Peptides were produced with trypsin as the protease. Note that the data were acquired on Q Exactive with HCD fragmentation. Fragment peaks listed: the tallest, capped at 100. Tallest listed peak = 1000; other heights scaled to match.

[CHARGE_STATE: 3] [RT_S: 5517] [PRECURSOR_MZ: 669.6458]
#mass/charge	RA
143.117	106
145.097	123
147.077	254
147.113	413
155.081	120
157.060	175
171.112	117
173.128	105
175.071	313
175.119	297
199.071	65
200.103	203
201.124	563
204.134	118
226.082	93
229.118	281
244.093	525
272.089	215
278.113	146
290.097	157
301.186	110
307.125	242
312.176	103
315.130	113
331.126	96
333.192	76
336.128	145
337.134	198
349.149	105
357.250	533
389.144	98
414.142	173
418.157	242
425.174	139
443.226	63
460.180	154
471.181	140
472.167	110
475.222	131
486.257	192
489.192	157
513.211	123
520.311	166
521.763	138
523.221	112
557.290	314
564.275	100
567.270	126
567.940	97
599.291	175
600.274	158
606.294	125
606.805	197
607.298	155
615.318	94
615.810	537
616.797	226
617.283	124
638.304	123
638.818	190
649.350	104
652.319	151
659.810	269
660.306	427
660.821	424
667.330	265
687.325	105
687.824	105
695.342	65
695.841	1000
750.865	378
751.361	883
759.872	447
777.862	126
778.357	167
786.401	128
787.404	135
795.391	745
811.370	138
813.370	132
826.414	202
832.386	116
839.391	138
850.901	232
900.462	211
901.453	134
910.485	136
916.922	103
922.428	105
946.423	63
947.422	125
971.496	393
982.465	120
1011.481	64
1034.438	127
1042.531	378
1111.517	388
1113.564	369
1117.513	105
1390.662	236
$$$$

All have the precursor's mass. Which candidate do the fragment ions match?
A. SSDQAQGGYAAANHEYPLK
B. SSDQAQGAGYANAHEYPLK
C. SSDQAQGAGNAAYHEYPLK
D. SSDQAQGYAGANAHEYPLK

Pick A, SSDQAQGGYAAANHEYPLK.

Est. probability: 99%
Peak identities:
147.077 a2+
147.113 y1+
157.060 b2-H2O+
175.071 b2+
200.103 int(QA)
244.093 int(DQ)
272.089 b3-H2O+
278.113 int(GGY)
290.097 b3+
315.130 int(DQA)
331.126 int(SDQ)
349.149 int(GGYA)
357.250 y3+
418.157 b4+
471.181 b5-H2O+
472.167 b5-NH3+
486.257 y8++
489.192 b5+
520.311 y4+
521.763 y9++
557.290 y10++
638.818 y11++
649.350 y5+
667.330 y12++
687.325 y13-NH3++
687.824 y13-NH3++ isotope
695.841 y13++
750.865 y14-H2O++
751.361 y14-NH3++
759.872 y14++
786.401 y6+
795.391 y15++
850.901 y16-NH3++
900.462 y7+
916.922 y17++
971.496 y8+
1042.531 y9+
1113.564 y10+
1390.662 y13+